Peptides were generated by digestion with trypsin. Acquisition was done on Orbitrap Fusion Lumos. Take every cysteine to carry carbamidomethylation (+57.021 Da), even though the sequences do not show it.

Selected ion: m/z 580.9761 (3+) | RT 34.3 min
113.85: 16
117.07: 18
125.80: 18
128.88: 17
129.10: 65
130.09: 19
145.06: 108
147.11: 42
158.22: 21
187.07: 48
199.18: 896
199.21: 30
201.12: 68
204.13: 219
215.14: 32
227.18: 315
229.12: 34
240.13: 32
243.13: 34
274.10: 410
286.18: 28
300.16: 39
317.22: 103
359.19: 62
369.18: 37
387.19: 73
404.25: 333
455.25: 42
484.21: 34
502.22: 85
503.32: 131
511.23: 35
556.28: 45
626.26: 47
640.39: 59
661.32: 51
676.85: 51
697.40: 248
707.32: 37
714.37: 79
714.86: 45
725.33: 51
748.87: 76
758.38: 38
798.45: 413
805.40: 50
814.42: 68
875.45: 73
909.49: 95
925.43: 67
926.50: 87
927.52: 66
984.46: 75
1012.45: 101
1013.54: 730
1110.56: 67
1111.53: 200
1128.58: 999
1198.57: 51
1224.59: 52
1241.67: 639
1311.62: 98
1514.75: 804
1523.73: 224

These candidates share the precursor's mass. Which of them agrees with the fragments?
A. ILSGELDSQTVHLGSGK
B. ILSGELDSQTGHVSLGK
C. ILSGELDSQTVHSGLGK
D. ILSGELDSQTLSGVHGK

Candidate B: ILSGELDSQTGHVSLGK. Count of matched b and y ions: 12 for A, 16 for B, 13 for C and 12 for D.

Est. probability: 99%
Fragment assignments: 117.07 = internal SG-28, 129.10 = y1-18, 130.09 = y1-17, 145.06 = internal SG, 147.11 = y1, 187.07 = internal GE, 199.18 = a2, 201.12 = internal LS, 204.13 = y2, 215.14 = internal EL-28, 227.18 = b2, 229.12 = internal LD, 243.13 = internal EL, 274.10 = internal SGE, 300.16 = internal GEL, 317.22 = y3, 387.19 = internal LSGE, 404.25 = y4, 455.25 = y9-17(2+), 503.32 = y5, 556.28 = y11-17(2+), 640.39 = y6, 676.85 = y13-18(2+), 697.40 = y7, 714.37 = y14(2+), 748.87 = y15-18(2+), 798.45 = y8, 805.40 = y16-18(2+), 814.42 = y16(2+), 909.49 = y9-17, 926.50 = y9, 1013.54 = y10, 1110.56 = y11-18, 1111.53 = y11-17, 1128.58 = y11, 1241.67 = y12, 1514.75 = y15